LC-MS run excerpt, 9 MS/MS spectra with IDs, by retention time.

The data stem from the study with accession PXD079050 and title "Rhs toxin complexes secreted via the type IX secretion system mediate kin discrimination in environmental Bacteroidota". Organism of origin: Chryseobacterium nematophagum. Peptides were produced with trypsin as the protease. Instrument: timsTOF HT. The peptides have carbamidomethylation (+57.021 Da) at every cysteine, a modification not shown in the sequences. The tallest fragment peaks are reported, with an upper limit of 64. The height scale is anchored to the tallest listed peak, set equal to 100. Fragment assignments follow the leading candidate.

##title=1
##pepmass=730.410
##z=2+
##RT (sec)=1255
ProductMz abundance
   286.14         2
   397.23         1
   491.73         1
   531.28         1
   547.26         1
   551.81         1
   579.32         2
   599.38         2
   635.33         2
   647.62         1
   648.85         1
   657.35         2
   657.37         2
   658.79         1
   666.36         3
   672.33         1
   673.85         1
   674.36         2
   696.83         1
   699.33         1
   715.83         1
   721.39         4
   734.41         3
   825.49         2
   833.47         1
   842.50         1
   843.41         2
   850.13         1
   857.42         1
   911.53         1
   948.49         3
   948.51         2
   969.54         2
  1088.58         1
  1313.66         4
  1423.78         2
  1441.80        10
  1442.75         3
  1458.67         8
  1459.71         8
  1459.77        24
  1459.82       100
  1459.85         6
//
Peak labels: 635.33 (y6), 734.41 (y7), 833.47 (y8), 948.49 (y9), 666.36 (y13++), 825.49 (b8), 969.54 (b10), 657.35 (b13++), 648.85 (b13-NH3++), 1459.82 (prec)
Likeliest peptide: KLGNVDVVGSSKEK
Confidence in the match: probable, 90%
Cleavages seen: 7 of 13; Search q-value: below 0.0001

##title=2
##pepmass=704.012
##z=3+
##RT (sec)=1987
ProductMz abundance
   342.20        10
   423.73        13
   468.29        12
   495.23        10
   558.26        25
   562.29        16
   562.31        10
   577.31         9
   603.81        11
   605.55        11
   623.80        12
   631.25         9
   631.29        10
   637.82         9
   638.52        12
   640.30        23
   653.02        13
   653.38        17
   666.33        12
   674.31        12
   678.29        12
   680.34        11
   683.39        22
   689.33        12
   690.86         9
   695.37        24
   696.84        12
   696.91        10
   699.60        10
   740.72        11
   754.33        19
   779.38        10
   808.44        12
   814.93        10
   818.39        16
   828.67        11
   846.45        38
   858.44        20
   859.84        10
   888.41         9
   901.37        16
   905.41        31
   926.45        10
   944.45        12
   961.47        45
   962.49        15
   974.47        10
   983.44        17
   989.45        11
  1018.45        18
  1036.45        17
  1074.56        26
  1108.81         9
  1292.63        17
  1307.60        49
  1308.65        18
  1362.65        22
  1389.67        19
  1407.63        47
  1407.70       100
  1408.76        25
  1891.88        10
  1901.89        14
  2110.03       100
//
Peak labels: 468.29 (y4), 683.39 (y6), 342.20 (y6++), 846.45 (y7), 423.73 (y7++), 961.47 (y8), 1074.56 (y9), 1292.63 (y11), 558.26 (b5), 818.39 (b7), 905.41 (b8), 1036.45 (b9), 944.45 (y8-NH3), 637.82 (y11-H2O++), 1018.45 (b9-H2O)
Likeliest peptide: TGRENM[+15.9949]LSMLDYSQHIAK
Confidence in the match: probable, 90%
Cleavages seen: 8 of 17; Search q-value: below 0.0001

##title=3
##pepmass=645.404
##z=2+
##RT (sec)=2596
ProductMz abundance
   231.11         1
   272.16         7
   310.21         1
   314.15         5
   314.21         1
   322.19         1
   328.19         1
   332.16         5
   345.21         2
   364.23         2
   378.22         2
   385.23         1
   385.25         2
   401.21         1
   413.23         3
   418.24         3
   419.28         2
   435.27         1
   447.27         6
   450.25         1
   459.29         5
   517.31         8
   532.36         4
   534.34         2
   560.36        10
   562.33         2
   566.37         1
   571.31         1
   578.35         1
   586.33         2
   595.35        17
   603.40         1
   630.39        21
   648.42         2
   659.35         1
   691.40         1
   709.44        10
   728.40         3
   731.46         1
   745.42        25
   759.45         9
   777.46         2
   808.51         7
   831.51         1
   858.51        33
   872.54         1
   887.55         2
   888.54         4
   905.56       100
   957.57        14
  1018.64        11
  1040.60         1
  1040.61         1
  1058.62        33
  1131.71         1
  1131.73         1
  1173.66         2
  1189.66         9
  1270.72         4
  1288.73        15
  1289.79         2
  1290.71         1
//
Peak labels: 459.29 (y4), 709.44 (y6), 808.51 (y7), 905.56 (y8), 1018.64 (y9), 1131.73 (y10), 272.16 (b3), 385.25 (b4), 831.51 (b8), 888.54 (y8-NH3), 1289.79 (prec), 310.21 (LPV internal), 322.19 (HLA internal), 435.27 (LHLA internal), 447.27 (PVLH internal), 450.25 (HLAQ internal), 560.36 (PVLHL internal)
Likeliest peptide: SALLPVLHLAQK
Confidence in the match: secure, 99%
Cleavages seen: 6 of 11; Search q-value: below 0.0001
Probably mixed in: VMTVLDIVKDR, charge 2, m/z 644.87; its peaks: 231.11 (b2), 332.16 (b3), 418.24 (y3), 517.31 (y4), 630.39 (y5), 659.35 (b6), 745.42 (y6), 858.51 (y7), 957.57 (y8), 1058.62 (y9), 1189.66 (y10)

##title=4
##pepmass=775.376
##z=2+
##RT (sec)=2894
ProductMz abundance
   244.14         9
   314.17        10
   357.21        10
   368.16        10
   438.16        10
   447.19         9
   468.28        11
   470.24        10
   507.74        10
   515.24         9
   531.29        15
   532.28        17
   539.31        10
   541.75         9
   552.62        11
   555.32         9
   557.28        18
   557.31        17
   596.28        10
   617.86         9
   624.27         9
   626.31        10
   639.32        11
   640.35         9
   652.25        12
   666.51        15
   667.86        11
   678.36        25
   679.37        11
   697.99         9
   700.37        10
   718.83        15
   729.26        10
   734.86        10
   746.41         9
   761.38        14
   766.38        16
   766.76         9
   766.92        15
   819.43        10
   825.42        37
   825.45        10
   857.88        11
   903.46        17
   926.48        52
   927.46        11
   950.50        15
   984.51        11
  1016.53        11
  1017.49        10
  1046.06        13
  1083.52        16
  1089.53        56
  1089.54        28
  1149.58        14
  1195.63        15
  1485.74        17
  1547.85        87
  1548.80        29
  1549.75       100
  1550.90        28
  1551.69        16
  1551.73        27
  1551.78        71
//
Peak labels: 531.29 (y4), 678.36 (y5), 825.42 (y6), 926.48 (y7), 1089.54 (y8), 718.83 (y11++), 314.17 (b3), 624.27 (b5), 596.28 (a5), 766.38 (prec-H2O++), 1549.75 (prec)
Likeliest peptide: LAEM[+15.9949]YTFFENLR
Confidence in the match: secure, 99%
Cleavages seen: 7 of 11; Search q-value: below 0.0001

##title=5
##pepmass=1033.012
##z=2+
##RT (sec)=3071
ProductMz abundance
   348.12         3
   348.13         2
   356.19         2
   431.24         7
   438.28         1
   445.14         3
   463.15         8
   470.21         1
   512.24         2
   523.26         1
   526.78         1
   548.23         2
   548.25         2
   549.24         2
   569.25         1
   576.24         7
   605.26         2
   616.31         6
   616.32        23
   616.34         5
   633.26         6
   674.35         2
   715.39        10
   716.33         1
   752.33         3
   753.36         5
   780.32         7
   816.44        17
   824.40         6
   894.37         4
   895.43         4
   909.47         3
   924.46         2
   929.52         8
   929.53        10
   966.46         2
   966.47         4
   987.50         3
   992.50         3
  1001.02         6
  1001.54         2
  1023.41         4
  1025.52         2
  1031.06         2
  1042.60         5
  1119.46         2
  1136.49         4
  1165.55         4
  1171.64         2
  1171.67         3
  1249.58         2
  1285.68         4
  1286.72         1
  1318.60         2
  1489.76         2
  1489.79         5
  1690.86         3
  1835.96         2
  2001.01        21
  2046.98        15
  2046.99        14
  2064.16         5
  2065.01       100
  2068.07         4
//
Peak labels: 431.24 (y3), 616.32 (y5), 715.39 (y6), 816.44 (y7), 929.52 (y8), 1042.60 (y9), 1171.64 (y10), 1285.68 (y11), 1489.79 (y13), 348.12 (b3), 463.15 (b4), 576.24 (b5), 633.26 (b6), 780.32 (b7), 894.37 (b8), 1023.41 (b9), 1136.49 (b10), 1249.58 (b11), 445.14 (b4-H2O), 512.24 (b5-CH4SO), 1119.46 (b10-NH3), 605.26 (a6), 752.33 (a7), 2065.01 (prec), 470.21 (GQHF internal)
Likeliest peptide: M[+15.9949]AEDLGFNEIITVGQHFK
Confidence in the match: secure, 99%
Cleavages seen: 12 of 17; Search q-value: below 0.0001

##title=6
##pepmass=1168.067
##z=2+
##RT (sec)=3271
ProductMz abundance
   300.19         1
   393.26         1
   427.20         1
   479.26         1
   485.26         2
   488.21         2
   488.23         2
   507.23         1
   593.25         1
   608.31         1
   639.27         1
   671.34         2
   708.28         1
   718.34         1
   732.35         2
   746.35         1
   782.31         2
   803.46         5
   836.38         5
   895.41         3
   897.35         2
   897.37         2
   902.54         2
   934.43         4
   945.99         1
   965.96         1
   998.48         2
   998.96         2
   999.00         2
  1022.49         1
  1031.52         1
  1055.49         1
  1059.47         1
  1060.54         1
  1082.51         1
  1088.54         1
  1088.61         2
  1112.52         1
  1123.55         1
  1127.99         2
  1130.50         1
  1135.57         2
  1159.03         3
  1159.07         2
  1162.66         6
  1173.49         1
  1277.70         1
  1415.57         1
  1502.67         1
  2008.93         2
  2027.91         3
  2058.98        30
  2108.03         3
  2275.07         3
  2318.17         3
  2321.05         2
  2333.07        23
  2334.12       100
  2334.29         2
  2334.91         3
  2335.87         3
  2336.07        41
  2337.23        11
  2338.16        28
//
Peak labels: 803.46 (y7), 902.54 (y8), 1162.66 (y10), 1277.70 (y11), 2058.98 (y17), 895.41 (b7), 1173.49 (b9), 746.35 (b6-H2O), 1415.57 (b11-H2O), 1159.07 (prec-H2O++)
Likeliest peptide: YIPDFQMYDPYVSQNITIK
Confidence in the match: probable, 90%
Cleavages seen: 6 of 18; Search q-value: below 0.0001

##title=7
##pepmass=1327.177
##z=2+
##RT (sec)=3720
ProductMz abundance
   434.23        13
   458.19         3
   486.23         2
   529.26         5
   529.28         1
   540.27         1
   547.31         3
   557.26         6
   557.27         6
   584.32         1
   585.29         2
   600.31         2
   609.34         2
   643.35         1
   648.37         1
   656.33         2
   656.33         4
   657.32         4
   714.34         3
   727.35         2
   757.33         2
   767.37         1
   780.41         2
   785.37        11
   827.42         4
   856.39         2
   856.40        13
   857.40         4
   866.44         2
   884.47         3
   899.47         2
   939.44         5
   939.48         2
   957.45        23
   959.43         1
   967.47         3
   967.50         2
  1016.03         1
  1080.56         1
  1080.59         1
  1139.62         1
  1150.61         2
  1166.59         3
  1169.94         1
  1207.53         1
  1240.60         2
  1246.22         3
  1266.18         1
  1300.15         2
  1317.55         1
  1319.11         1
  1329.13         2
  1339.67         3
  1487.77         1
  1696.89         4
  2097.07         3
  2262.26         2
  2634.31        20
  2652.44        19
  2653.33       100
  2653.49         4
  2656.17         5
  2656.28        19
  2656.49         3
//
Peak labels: 434.23 (y4), 547.31 (y5), 866.44 (y8), 967.47 (y9), 1080.56 (y10), 1339.67 (y13), 1696.89 (y16), 899.47 (y17++), 2097.07 (y20), 458.19 (b5), 557.26 (b6), 656.33 (b7), 785.37 (b8), 856.40 (b9), 957.45 (b10), 767.37 (b8-H2O), 939.44 (b10-H2O), 529.26 (a6), 2653.33 (prec)
Likeliest peptide: AAEDAVVEATPIFTSAITSMTITDAK
Confidence in the match: probable, 90%
Cleavages seen: 12 of 25; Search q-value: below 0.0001

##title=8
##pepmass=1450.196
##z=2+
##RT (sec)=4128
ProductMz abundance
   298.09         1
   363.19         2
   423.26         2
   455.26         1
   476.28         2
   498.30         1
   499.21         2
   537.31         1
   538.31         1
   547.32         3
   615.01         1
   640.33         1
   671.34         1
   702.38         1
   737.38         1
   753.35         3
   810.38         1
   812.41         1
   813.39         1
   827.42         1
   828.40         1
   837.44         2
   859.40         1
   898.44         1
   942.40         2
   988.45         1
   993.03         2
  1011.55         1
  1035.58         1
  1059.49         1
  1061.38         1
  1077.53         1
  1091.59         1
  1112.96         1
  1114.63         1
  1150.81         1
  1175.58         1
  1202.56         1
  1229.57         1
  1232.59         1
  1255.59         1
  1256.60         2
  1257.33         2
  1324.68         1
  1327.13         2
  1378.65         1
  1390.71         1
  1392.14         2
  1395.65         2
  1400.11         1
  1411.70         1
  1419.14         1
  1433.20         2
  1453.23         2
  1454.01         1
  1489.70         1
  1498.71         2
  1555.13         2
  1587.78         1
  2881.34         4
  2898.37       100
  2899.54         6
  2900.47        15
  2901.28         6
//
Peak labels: 476.28 (y4), 547.32 (y5), 1255.59 (y12), 1411.70 (y14), 1498.71 (y15), 498.30 (b5), 859.40 (b9), 988.45 (b10), 1059.49 (b11), 1229.57 (b13), 1256.60 (y12 M+1)
Likeliest peptide: ADVIVCGGSEAAVTASGVGGFNAMMALSTR
Confidence in the match: probable, 90%
Cleavages seen: 10 of 29; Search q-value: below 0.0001

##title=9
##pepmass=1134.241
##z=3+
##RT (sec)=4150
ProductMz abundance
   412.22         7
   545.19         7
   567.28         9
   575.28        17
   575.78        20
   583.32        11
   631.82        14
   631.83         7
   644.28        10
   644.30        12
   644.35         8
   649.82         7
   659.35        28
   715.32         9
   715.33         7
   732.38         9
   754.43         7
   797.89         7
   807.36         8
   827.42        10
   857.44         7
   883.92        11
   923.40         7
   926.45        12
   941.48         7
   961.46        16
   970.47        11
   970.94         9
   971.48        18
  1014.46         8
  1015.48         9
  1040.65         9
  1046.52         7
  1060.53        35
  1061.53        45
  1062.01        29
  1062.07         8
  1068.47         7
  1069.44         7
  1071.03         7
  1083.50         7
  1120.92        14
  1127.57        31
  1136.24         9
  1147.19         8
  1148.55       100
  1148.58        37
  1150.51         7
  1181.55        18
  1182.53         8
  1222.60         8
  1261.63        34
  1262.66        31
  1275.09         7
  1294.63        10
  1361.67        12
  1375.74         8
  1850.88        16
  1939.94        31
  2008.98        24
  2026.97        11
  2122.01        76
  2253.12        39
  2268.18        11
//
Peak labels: 659.35 (y7), 1148.58 (y11), 1261.63 (y12), 644.28 (b6), 807.36 (b7), 1068.47 (b9), 1181.55 (b10), 1294.63 (b11), 1939.94 (b18), 2026.97 (b19), 2253.12 (b21), 1850.88 (b17-H2O), 2008.98 (b19-H2O), 2122.01 (b20-H2O)
Likeliest peptide: NSVDEVYNFIISDLTSAASILPQTYGAADLGR
Confidence in the match: probable, 90%
Cleavages seen: 10 of 31; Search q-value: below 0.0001